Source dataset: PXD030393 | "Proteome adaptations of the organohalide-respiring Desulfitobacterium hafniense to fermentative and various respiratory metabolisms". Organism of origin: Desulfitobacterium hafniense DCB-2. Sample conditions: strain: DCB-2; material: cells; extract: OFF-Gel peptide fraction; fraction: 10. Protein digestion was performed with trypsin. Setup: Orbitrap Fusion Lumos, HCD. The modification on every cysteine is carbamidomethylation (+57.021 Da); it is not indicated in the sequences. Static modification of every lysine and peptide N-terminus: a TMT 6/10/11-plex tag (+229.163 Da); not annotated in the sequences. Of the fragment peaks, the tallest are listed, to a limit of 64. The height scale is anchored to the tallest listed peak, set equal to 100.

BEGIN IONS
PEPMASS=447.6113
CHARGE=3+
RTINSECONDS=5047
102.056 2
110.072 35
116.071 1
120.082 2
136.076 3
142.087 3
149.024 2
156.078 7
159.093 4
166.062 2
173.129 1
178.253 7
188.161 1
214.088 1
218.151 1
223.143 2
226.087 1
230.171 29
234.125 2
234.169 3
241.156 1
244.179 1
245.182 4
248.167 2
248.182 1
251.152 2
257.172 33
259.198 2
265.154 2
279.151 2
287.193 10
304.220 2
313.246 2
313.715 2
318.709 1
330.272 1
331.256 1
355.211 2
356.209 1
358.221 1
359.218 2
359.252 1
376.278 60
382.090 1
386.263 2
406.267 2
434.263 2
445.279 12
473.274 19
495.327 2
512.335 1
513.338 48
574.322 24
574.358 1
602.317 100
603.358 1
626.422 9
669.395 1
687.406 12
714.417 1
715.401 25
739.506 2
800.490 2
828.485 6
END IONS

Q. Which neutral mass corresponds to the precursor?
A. 1339.812 Da, where the mass equals 3 times (m/z − 1.00728).

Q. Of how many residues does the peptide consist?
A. It has 7 residues.

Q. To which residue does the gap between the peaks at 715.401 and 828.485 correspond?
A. The gap comes to 113.084. The residue that fits is leucine or isoleucine (L/I), residue mass 113.084.

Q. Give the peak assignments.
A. 102.056 is Imm-E; 110.072 is Imm-H; 159.093 is Imm-W; 230.171 is whole tag; 251.152 is int LH; 257.172 is y(2)^2+; 259.198 is a(1); 287.193 is b(1); 313.715 is y(3)^2+; 359.252 is y(1)-NH3; 376.278 is y(1); 445.279 is a(2); 473.274 is b(2); 495.327 is y(2)-H2O; 513.338 is y(2); 574.322 is a(3); 602.317 is b(3); 626.422 is y(3); 687.406 is a(4); 715.401 is b(4); 739.506 is y(4); 800.490 is a(5); 828.485 is b(5)

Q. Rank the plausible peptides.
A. GWEILHK
Probability: 0.99

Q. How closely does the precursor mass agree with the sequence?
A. That is an error of +7.6 ppm, since the calculated m/z is 447.6079.

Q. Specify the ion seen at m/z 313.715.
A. The identity of the m/z 313.715 peak is y(3)^2+: the last 3 residues (LHK), charge 2+.

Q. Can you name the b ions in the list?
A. b1, b2, b3, b4 and b5.